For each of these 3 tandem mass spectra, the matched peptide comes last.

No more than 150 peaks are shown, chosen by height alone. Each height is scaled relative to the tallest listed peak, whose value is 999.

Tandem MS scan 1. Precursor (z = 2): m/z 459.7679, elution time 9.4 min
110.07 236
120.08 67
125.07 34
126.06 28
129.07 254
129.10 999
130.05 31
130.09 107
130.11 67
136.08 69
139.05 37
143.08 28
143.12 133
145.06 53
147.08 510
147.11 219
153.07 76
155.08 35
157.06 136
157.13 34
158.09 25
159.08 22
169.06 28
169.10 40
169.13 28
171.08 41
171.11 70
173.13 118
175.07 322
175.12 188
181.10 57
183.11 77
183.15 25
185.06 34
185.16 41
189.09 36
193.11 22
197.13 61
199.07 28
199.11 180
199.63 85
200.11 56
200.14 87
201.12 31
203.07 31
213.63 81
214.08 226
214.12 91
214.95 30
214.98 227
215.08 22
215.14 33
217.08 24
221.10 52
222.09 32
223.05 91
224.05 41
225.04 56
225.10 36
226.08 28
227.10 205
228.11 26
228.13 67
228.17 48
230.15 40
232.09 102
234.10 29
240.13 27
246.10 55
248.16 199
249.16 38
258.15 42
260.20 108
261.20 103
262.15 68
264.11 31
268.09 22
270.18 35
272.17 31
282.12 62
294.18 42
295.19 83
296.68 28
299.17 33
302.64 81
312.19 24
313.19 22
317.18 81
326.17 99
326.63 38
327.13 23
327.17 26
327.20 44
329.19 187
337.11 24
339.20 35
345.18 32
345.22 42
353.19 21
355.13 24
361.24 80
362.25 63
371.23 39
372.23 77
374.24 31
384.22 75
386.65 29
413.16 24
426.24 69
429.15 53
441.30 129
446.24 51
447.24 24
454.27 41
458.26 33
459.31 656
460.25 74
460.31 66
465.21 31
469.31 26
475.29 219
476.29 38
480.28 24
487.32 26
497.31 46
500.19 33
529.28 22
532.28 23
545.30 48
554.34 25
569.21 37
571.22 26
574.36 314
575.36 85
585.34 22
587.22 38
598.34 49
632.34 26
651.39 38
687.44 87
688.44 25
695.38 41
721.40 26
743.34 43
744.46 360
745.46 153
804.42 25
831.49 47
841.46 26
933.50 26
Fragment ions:
mz,ion
129.10,y1-H2O
574.36,y5
475.29,y4
147.11,y1
260.20,y2
130.09,y1-NH3
575.36,y5 M+1
317.18,a3
130.11,y1-H2O M+1
831.49,y7
476.29,y4 M+1
189.09,a2
345.18,b3
374.24,y3
199.07,b2-H2O
327.17,b3-H2O
217.08,b2
Rank 1: SEKVTNLK [very likely, 85%]

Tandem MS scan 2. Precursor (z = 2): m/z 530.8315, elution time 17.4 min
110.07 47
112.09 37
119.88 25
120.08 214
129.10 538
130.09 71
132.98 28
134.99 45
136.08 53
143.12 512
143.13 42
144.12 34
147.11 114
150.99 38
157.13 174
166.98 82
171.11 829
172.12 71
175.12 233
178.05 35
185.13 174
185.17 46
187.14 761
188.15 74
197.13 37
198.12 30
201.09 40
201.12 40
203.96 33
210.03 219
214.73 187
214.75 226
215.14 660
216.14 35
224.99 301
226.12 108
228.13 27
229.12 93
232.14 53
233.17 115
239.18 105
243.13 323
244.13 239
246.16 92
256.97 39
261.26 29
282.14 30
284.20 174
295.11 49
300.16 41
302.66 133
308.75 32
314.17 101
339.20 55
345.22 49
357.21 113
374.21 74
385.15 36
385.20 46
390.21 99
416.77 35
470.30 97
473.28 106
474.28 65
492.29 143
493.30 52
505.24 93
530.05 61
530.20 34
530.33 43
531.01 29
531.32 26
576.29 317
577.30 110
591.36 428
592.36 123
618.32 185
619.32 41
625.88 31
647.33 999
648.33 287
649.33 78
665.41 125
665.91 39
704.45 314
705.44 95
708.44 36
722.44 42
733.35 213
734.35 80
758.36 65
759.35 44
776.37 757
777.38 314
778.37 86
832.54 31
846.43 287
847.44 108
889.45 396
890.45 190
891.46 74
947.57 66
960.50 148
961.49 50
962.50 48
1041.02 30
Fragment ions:
mz,ion
591.36,y5
704.45,y6
175.12,y1
120.08,imm. F
492.29,y4
592.36,y5 M+1
357.21,b3
470.30,b4
705.44,y6 M+1
229.12,b2
947.57,y8
474.28,y4-H2O
339.20,b3-H2O
232.14,y2
493.30,y4 M+1
345.22,y3
201.12,a2
112.09,imm. R-NH3
832.54,y7
Rank 1: IN[Deamidated]KIVFIGR [very likely, 90%]

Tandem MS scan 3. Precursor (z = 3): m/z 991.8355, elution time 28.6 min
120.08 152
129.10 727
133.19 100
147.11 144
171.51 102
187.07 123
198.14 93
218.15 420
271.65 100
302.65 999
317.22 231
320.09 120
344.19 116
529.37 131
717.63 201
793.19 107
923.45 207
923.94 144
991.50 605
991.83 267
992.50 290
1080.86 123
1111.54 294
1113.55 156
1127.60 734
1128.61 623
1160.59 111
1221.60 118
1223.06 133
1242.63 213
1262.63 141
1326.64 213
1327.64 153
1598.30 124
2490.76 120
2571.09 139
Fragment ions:
mz,ion
1127.60,y11
129.10,y1-H2O
1128.61,y11 M+1
991.50,precursor(3+)
218.15,y2
1111.54,b9
991.83,precursor(3+) M+1
317.22,y3
1242.63,y12
1326.64,b11
923.45,b15(2+)
1327.64,b11 M+1
120.08,imm. F
147.11,y1
529.37,y5
187.07,int EG
320.09,b3
344.19,int SQK
Rank 1: M[Oxidation]GDLFYRLVSQKFEDPAEGEDVLVAK selected as M+1 [very likely, 90%]

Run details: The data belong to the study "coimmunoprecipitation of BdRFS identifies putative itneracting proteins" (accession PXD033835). This one is from Brachypodium distachyon. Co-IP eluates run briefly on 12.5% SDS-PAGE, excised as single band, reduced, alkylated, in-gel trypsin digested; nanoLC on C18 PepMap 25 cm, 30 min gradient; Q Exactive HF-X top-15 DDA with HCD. Recorded for this sample: material: leaf; health: healthy; extract: co-immunoprecipitation eluate, in-gel trypsin digest. Digestion of the proteins employed trypsin. Fragmentation was carried out by HCD.